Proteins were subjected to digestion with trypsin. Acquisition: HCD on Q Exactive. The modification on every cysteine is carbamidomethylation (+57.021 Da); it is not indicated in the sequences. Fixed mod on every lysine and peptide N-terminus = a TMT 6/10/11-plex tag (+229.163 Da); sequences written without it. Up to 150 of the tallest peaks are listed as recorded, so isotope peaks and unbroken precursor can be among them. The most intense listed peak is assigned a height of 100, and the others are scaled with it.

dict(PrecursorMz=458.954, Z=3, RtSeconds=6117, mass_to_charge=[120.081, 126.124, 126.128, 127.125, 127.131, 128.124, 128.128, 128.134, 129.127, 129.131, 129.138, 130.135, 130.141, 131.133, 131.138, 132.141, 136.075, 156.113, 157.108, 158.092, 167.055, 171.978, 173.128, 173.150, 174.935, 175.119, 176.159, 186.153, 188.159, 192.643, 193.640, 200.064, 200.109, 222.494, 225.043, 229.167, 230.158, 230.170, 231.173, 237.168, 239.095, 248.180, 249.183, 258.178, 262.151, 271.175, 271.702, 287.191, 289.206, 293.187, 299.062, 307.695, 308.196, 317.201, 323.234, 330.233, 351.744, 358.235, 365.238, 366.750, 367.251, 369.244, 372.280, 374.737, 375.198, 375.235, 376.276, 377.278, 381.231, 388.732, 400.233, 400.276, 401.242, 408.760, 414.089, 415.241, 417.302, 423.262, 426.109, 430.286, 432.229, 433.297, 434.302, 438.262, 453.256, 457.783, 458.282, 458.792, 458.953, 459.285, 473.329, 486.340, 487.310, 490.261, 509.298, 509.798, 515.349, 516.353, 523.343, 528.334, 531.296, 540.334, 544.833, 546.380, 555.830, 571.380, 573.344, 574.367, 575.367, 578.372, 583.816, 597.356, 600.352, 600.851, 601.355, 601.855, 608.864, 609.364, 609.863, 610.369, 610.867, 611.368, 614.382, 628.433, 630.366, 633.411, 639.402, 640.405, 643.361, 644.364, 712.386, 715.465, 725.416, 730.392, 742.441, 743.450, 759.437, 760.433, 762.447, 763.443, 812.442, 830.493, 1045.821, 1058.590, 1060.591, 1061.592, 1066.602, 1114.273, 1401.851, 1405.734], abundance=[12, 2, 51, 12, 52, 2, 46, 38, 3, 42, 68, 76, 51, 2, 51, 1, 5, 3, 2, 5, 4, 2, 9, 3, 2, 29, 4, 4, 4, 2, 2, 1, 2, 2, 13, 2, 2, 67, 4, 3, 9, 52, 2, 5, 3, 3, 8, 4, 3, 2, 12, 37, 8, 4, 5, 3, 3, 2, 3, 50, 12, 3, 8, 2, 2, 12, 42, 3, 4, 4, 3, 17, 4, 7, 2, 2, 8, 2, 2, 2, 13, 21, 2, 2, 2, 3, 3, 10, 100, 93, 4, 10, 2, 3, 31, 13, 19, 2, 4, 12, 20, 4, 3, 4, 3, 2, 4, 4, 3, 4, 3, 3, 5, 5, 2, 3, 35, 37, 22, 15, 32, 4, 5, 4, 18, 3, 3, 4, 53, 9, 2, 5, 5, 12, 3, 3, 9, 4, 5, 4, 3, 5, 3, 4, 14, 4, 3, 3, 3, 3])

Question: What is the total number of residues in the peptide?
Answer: Number of residues: 8.

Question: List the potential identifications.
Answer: GLQDSIRK
How sure: 0.98

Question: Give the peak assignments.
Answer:
126.124  reporter ion
126.128  reporter ion
127.125  reporter ion
127.131  reporter ion
128.124  reporter ion
128.128  reporter ion
128.134  reporter ion
129.127  reporter ion
129.131  reporter ion
129.138  reporter ion
130.135  reporter ion
130.141  reporter ion
131.133  reporter ion
131.138  reporter ion
132.141  reporter ion M+1
230.170  cleaved tag
231.173  cleaved tag M+1
258.178  y2-NH3^2+
287.191  b1
323.234  y3^2+
358.235  y4-NH3^2+
366.750  y4^2+
367.251  y4^2+ M+1
372.280  a2
376.276  y1
377.278  y1 M+1
400.276  b2
458.953  p^3+
459.285  p^3+ M+1
515.349  y2-NH3
516.353  y2-NH3 M+1
528.334  b3
544.833  y7^2+
628.433  y3-NH3
643.361  b4
644.364  b4 M+1
712.386  b5-H2O
715.465  y4-NH3
730.392  b5
830.493  y5-NH3

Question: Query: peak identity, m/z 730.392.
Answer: Ion: b5. m/z: 730.392. Corresponds to the first 5 residues (GLQDS), charge 1+.

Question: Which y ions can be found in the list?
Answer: y1, y3, y4 and y7.